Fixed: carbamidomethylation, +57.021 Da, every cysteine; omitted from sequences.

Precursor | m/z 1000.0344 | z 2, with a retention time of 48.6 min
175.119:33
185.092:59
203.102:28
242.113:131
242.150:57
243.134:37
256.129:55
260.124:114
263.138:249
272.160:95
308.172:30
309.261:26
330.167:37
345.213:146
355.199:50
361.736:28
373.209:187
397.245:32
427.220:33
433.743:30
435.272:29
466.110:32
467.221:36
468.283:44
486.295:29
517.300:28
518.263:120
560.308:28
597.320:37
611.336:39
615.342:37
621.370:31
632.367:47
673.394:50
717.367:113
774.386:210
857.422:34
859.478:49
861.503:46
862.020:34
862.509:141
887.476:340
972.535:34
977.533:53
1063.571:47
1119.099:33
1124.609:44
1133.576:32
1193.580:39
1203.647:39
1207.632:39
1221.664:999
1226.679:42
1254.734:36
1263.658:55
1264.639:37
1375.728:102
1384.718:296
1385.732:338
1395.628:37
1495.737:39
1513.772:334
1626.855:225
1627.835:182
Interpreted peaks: 175.119 -> y1 | 435.272 -> y3 | 621.370 -> y5 | 862.509 -> y7 | 977.533 -> y8 | 1124.609 -> y9 | 1221.664 -> y10 | 611.336 -> y10^2 | 1384.718 -> y11 | 1513.772 -> y12 | 1626.855 -> y13 | 203.102 -> b2 | 260.124 -> b3 | 373.209 -> b4 | 486.295 -> b5 | 615.342 -> b6 | 1203.647 -> y10-18 | 185.092 -> b2-18 | 242.113 -> b3-18 | 355.199 -> b4-18 | 468.283 -> b5-18 | 597.320 -> b6-18 | 345.213 -> a4 | 242.150 -> int(LQ) | 243.134 -> int(IE) | 272.160 -> int(TGI) | 1385.732 -> y11 13C
Likeliest peptide: TTGIIEYPFDLQSVIFR - firm, 99%
Molecular formula: C94H143N21O27
Error: +4.0 ppm
Protein's organism: Homo sapiens
Order not fixed by the main ion series: L11-Q12, S13-V14, I15-F16

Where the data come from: Organism: Homo sapiens. Experimental condition: run type: fraction series; strain: MHCC97H; material: cells; health: hepatocellular carcinoma; method: Q Exactive, data-dependent LC-MS/MS; fraction: fraction 17. The fragments were produced by HCD.